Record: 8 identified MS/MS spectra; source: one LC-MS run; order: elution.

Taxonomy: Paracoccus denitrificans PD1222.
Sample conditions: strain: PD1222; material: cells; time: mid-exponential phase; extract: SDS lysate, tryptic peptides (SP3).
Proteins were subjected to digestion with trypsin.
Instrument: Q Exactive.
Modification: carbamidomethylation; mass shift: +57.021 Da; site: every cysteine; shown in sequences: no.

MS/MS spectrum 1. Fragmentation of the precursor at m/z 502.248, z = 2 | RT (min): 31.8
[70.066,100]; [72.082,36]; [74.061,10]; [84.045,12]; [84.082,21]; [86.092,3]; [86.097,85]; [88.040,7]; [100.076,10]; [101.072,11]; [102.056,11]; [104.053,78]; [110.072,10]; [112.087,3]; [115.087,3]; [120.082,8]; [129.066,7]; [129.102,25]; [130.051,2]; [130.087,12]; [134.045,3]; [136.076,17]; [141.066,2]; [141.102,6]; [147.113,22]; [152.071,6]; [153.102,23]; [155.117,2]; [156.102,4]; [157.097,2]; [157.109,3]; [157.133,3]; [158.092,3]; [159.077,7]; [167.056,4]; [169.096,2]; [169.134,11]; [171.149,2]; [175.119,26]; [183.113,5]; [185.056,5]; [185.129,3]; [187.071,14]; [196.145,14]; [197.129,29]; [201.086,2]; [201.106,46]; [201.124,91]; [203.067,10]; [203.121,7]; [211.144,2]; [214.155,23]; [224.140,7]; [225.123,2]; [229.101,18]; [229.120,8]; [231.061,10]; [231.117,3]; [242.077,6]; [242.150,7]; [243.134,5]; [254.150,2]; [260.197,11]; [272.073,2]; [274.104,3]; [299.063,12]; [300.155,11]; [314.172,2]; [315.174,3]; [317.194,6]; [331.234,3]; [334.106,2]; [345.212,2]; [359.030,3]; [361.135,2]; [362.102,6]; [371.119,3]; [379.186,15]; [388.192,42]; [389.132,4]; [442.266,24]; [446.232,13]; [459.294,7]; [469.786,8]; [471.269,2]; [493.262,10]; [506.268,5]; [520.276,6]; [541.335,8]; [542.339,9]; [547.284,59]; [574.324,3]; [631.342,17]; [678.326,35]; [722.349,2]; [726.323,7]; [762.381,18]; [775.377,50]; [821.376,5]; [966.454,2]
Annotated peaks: 70.066 = imm P; 74.061 = imm T; 84.045 = imm E-18; 86.097 = imm L/I; 88.040 = a1; 102.056 = imm E; 104.053 = imm M; 112.087 = imm R-17; 157.109 = y1-18; 158.092 = y1-17; 175.119 = y1; 201.086 = int(EA); 201.106 = int(PM-28); 201.124 = a2; 211.144 = int(IP); 229.101 = int(PM); 229.120 = b2; 317.194 = y3; 379.186 = y7-18(2+); 388.192 = y7(2+); 446.232 = y4; 547.284 = y5; 678.326 = y6; 775.377 = y7
Likeliest peptide: DIPMTEAAR - very high
Modified residues: none
Cleavages seen: 6 of 8
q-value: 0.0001

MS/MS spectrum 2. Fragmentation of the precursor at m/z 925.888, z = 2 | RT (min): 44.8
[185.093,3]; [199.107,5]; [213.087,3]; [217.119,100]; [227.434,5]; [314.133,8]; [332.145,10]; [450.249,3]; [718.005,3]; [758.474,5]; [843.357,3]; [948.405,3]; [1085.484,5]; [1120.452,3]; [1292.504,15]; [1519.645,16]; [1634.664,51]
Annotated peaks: 185.093 = int(DP-28); 199.107 = y2-18; 213.087 = int(DP); 217.119 = y2; 314.133 = y3-18; 332.145 = y3; 843.357 = y16-18(2+); 948.405 = b8; 1120.452 = b10; 1292.504 = b12; 1519.645 = b14; 1634.664 = b15
Likeliest peptide: FGDDDEIRGDGDLNDPT - high
Modified residues: none
Cleavages seen: 5 of 16
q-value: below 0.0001

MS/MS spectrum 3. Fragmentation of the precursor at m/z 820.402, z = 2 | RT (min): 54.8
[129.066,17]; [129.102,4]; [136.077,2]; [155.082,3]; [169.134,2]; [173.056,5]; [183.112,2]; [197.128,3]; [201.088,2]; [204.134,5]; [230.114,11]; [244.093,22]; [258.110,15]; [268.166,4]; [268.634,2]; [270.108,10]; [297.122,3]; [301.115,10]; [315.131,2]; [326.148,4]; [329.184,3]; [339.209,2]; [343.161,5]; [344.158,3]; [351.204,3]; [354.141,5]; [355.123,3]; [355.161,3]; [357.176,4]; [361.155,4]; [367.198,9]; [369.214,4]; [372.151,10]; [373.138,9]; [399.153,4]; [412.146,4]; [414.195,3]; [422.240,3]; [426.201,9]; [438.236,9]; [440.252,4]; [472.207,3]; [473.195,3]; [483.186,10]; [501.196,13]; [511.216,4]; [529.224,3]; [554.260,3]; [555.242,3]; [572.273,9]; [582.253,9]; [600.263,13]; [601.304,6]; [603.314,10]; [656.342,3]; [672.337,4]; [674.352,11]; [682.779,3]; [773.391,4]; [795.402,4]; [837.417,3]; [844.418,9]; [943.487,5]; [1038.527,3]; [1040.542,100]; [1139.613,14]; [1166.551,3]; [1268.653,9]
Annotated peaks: 129.066 = b2; 129.102 = y1-18; 136.077 = imm Y; 169.134 = int(VP-28); 173.056 = int(DG); 197.128 = int(VP); 201.088 = int(AE); 204.134 = y2; 244.093 = b3; 258.110 = int(GAE); 268.166 = int(PVA); 301.115 = b4; 315.131 = int(ADGA); 344.158 = a5; 354.141 = b5-18; 357.176 = int(GAEV); 367.198 = y3; 369.214 = int(PVAT); 372.151 = b5; 373.138 = int(DGAE); 438.236 = y4; 440.252 = int(PVATA); 483.186 = b6-18; 501.196 = b6; 582.253 = b7-18; 600.263 = b7; 601.304 = y5; 603.314 = int(PVATAY); 672.337 = y6; 773.391 = y7; 844.418 = y8; 943.487 = y9; 1040.542 = y10; 1139.613 = y11; 1268.653 = y12
Likeliest peptide: GADGAEVPVATAYAYGK - very high
Modified residues: none
Cleavages seen: 14 of 16
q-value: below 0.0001

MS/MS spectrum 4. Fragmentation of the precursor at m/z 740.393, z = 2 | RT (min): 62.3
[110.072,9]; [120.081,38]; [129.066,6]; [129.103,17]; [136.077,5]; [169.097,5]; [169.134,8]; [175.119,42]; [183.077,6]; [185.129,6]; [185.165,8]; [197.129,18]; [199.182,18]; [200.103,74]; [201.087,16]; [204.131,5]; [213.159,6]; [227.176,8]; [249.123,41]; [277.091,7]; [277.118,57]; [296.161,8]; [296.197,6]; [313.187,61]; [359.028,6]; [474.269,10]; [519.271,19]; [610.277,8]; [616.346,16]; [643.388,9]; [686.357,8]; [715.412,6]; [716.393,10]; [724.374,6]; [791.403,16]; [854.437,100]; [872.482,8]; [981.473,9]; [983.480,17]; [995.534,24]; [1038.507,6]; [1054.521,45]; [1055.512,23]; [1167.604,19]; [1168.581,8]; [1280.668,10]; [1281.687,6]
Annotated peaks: 169.097 = int(PA); 175.119 = y1; 183.077 = b2-17; 185.129 = int(LA); 199.182 = int(LL-28); 200.103 = b2; 201.087 = int(AE); 227.176 = int(LL); 296.161 = b3-17; 313.187 = b3; 474.269 = y4; 854.437 = y8; 983.480 = y9; 1054.521 = y10; 1167.604 = y11
Likeliest peptide: AQLLAEPAPDLADR - very high
Modified residues: none
Cleavages seen: 7 of 13
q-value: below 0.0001

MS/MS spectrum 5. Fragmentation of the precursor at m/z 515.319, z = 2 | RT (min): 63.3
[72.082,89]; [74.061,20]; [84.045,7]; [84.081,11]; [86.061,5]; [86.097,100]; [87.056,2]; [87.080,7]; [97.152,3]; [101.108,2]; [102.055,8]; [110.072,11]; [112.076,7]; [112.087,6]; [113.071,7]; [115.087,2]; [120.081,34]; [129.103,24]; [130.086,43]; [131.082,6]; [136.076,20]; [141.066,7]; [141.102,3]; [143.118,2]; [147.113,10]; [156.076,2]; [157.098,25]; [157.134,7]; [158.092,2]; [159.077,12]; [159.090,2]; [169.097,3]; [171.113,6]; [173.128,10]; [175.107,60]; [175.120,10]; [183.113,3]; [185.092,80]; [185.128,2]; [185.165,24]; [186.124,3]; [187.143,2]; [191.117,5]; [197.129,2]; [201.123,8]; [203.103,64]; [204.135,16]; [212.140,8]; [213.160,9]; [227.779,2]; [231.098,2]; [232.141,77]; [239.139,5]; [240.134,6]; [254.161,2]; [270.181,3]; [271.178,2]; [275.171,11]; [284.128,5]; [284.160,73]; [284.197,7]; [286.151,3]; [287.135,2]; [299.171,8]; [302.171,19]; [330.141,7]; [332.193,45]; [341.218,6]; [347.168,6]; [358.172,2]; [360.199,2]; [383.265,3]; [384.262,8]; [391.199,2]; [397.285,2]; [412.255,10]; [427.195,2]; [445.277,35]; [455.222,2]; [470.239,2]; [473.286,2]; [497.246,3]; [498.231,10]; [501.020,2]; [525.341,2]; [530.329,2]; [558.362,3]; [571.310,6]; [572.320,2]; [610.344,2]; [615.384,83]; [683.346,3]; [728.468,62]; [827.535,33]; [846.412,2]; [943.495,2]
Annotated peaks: 72.082 = imm V; 74.061 = a1; 84.081 = imm K-17; 86.097 = imm L/I; 101.108 = imm K; 129.103 = y1-18; 130.086 = y1-17; 143.118 = int(IG-28); 147.113 = y1; 171.113 = int(IG); 173.128 = int(TV-28); 175.107 = a2; 183.113 = int(TV-18); 185.092 = b2-18; 185.165 = int(VI-28); 186.124 = y2-18; 201.123 = int(TV); 203.103 = b2; 204.135 = y2; 213.160 = int(VI); 270.181 = int(VIG); 275.171 = y3; 284.160 = b3-18; 284.197 = int(IGI); 299.171 = int(IGAG); 302.171 = b3; 332.193 = y4; 341.218 = int(GIIG); 383.265 = int(VIGI); 445.277 = y5; 558.362 = y6; 615.384 = y7; 728.468 = y8; 827.535 = y9
Likeliest peptide: TTVIGIIGAGK - very high
Modified residues: none
Cleavages seen: 9 of 10
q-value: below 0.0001

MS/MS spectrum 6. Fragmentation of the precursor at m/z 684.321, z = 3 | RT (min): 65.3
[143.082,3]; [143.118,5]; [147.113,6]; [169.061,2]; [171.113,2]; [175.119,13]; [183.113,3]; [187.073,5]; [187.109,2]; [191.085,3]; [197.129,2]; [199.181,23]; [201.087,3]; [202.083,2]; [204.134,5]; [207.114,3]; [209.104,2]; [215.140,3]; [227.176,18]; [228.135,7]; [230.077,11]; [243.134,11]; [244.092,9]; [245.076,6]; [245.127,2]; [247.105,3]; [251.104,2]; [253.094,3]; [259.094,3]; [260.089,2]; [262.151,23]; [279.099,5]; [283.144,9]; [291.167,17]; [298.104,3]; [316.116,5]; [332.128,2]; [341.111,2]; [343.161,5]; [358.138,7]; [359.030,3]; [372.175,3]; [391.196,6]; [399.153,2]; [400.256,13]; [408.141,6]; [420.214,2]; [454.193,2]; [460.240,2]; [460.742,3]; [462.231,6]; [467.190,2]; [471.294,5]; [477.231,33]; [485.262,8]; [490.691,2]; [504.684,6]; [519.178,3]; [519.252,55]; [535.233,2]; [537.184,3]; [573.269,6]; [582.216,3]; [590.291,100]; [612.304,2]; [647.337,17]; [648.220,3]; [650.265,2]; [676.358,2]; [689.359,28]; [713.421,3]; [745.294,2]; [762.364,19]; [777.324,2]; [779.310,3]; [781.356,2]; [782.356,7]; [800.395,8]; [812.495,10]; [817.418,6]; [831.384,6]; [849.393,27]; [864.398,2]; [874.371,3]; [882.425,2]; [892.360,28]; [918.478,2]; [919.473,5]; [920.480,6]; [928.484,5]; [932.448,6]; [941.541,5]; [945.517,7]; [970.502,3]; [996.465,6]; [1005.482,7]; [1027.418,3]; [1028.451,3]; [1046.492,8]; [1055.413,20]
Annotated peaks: 143.118 = int(VA-28); 171.113 = int(VA); 175.119 = y1; 199.181 = a2; 201.087 = int(AE); 202.083 = int(ND-28); 215.140 = int(LE-28); 227.176 = b2; 228.135 = int(IN); 230.077 = int(ND); 243.134 = int(LE); 244.092 = int(DQ); 245.076 = int(DE); 245.127 = y2-17; 251.104 = int(YD-28); 259.094 = int(EE); 262.151 = y2; 279.099 = int(YD); 343.161 = int(IND); 358.138 = int(NDQ); 372.175 = int(LEE); 391.196 = y3; 408.141 = int(EYD); 462.231 = y4; 485.262 = b4; 519.252 = y5; 537.184 = int(EEYD); 573.269 = y6-17; 590.291 = y6; 689.359 = y7; 800.395 = y8-17; 817.418 = y8; 932.448 = y9; 1005.482 = b8; 1046.492 = y10
Likeliest peptide: LLEEYDEINDQVAGAESR - very high
Modified residues: none
Cleavages seen: 12 of 17
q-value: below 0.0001

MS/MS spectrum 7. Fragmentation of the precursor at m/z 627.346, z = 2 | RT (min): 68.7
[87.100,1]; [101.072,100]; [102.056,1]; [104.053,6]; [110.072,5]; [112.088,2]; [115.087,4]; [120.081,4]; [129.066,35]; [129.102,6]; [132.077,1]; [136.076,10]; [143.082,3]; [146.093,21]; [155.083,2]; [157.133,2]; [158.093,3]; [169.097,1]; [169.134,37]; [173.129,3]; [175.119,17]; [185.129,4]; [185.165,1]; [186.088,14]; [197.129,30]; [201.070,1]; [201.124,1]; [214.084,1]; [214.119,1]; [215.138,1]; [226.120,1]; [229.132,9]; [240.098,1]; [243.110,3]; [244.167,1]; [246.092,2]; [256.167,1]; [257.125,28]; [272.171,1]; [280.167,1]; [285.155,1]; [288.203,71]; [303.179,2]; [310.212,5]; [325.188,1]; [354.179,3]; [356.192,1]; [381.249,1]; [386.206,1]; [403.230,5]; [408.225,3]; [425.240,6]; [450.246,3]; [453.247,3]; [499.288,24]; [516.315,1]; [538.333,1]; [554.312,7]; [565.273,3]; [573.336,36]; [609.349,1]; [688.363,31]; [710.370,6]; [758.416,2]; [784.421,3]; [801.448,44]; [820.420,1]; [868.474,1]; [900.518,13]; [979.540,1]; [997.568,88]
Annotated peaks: 101.072 = a2; 112.088 = imm R-17; 129.066 = b2; 158.093 = y1-17; 169.134 = int(PV-28); 175.119 = y1; 186.088 = int(GQ); 197.129 = int(PV); 226.120 = int(QP); 229.132 = a3; 240.098 = b3-17; 257.125 = b3; 288.203 = y2; 310.212 = int(PVL); 325.188 = int(QPV); 354.179 = b4; 386.206 = y3-17; 403.230 = y3; 425.240 = int(PVLD); 453.247 = b5; 499.288 = y9(2+); 516.315 = y4; 554.312 = y10-18(2+); 573.336 = y5; 688.363 = y6; 784.421 = y7-17; 801.448 = y7; 900.518 = y8; 997.568 = y9
Likeliest peptide: AGQPVLDGIDLR - very high
Modified residues: none
Cleavages seen: 10 of 11
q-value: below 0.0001

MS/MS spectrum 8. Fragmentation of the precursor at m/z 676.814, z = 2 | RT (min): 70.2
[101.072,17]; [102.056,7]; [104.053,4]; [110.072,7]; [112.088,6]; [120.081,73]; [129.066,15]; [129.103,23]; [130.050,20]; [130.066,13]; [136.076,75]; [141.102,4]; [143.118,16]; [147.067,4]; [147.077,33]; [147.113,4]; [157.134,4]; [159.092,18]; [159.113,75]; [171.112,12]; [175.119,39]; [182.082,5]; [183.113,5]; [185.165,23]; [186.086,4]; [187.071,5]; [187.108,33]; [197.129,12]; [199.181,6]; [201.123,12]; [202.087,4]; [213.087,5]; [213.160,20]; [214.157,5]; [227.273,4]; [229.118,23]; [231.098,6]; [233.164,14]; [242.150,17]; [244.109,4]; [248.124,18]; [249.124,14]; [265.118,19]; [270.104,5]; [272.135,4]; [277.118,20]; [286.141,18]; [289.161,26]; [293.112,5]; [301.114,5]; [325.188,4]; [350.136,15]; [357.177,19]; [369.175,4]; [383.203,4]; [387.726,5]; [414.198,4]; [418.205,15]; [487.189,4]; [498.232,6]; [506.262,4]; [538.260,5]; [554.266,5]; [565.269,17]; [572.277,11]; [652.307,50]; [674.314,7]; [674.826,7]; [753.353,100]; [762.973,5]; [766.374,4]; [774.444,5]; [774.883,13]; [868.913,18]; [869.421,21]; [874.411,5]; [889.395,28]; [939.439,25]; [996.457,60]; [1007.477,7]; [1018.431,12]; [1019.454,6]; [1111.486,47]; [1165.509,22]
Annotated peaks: 101.072 = a2; 102.056 = imm E; 112.088 = imm R-17; 120.081 = imm F; 129.066 = b2; 143.118 = int(GL-28); 159.092 = imm W; 171.112 = int(GL); 175.119 = y1; 201.123 = int(LD-28); 214.157 = a3; 229.118 = int(LD); 242.150 = b3; 244.109 = int(GW); 249.124 = int(FE-28); 272.135 = y2-17; 277.118 = int(FE); 286.141 = int(GLD); 289.161 = y2; 357.177 = b4; 414.198 = b5; 418.205 = y3; 565.269 = y4; 652.307 = y5; 753.353 = y6; 939.439 = y7; 996.457 = y8; 1111.486 = y9
Likeliest peptide: AGLDGWTSFENR - very high
Modified residues: none
Cleavages seen: 10 of 11
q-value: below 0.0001